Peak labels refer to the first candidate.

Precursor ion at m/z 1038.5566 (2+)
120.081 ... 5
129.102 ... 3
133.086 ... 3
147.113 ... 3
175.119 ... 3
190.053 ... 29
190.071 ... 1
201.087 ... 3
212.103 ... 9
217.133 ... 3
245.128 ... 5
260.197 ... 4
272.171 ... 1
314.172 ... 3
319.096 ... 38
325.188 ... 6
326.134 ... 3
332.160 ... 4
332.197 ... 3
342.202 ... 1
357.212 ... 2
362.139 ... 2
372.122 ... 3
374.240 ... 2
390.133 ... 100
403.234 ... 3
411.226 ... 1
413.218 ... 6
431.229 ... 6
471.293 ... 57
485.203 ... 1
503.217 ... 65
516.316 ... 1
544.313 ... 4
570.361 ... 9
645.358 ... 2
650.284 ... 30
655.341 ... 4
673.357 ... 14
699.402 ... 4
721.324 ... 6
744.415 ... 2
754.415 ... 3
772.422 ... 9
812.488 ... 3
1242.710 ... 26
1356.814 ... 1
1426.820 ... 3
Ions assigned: 120.081 = imm. F | 129.102 = y1-H2O | 147.113 = y1 | 190.053 = b1 | 201.087 = internal EA | 212.103 = internal PN | 217.133 = internal PF-CO | 245.128 = internal PF | 260.197 = y2 | 314.172 = internal EAL | 319.096 = b2 | 325.188 = internal PNI | 326.134 = b3-CH4SO | 332.160 = internal PFS | 332.197 = internal ALF | 342.202 = internal VLE | 357.212 = y3-NH3 | 362.139 = a3 | 372.122 = b3-H2O | 374.240 = y3 | 390.133 = b3 | 403.234 = internal ALFA | 431.229 = internal PFSV | 471.293 = y4 | 485.203 = b4-H2O | 503.217 = b4 | 544.313 = internal PFSVL | 570.361 = y5 | 650.284 = b5 | 673.357 = internal PFSVLE | 699.402 = y6 | 721.324 = b6 | 812.488 = y7 | 1242.710 = y11 | 1426.820 = y13
Assignment: [Acetyl]-M[Oxidation]EALFAIPFSVLEVPNIK (confidence 99%)
Mods: acetylation on the N-terminus and oxidation on M1
Molecular formula: C98H154N20O27S
Calculated monoisotopic mass: 2075.1013 Da
Cleavages seen: 14 of 17
From protein: Oligosaccharyltransferase complex subunit (LOC118273585, A0A2H1WNE9)
Residues: 1-18
Measured neutral mass: 2075.099 Da

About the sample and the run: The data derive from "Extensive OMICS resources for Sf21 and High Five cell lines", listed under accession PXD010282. Organisms in this study: Spodoptera frugiperda and Trichoplusia ni. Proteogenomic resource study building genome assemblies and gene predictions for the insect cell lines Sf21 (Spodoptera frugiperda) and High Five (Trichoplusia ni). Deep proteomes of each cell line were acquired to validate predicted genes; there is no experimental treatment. Conditions of this sample: strain: Sf21; material: cells; extract: tryptic peptides, high pH reversed-phase prefractionated; method: MaxQuant Andromeda peak list, HCD FTMS. Digestion was done with trypsin. Fragments with a clear isotope pattern were recalculated as singly charged ions.